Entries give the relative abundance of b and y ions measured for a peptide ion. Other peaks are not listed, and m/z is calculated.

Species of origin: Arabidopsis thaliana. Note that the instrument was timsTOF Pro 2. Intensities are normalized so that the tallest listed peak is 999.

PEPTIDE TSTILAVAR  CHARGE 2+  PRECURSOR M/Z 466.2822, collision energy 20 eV
345.224 258 y3
416.262 572 y4
529.346 602 y5
642.430 999 y6
686.408 438 b7
743.477 489 y7
830.509 283 y8

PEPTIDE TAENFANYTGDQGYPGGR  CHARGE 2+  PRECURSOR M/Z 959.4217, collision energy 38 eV
386.215 600 y4
416.178 583 b4
549.278 462 y5
563.246 659 b5
606.299 271 y6
734.358 352 y7
748.326 416 b7
906.406 329 y9
911.389 52 b8
1007.454 999 y10
1012.437 260 b9
1170.517 404 y11
1284.560 393 y12
1355.597 323 y13

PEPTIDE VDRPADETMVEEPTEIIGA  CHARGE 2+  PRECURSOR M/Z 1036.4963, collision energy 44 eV
373.245 664 y4
468.257 614 b4
502.287 677 y5
700.388 236 y7
829.430 999 y8
1015.451 527 b9
1114.520 434 b10
1243.562 391 b11
1289.629 391 y12
1372.605 310 b12
1570.705 316 b14

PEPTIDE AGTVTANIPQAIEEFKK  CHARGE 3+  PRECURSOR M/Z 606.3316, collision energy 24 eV
545.301 960 y9²⁺
601.843 882 y10²⁺
658.864 422 y11²⁺
680.361 461 y5
744.906 871 y13²⁺
793.445 483 y6
794.441 999 y14²⁺
835.941 511 b16²⁺
864.483 305 y7
873.475 155 y16²⁺
992.541 400 y8
1089.594 549 y9

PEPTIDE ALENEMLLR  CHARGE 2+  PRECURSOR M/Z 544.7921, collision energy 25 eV
288.203 734 y2
532.328 999 y4
661.370 613 y5
775.413 492 y6
801.381 454 b7
904.456 583 y7
1017.540 363 y8

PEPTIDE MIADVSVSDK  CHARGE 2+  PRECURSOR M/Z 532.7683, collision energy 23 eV
349.172 103 y3
535.272 728 y5
634.341 430 y6
749.368 770 y7
820.405 999 y8
933.489 294 y9

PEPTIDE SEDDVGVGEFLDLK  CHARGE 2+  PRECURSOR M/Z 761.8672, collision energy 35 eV
488.308 260 y4
635.376 999 y5
702.294 569 b7
764.419 519 y6
821.440 699 y7
977.530 939 y9
1076.599 579 y10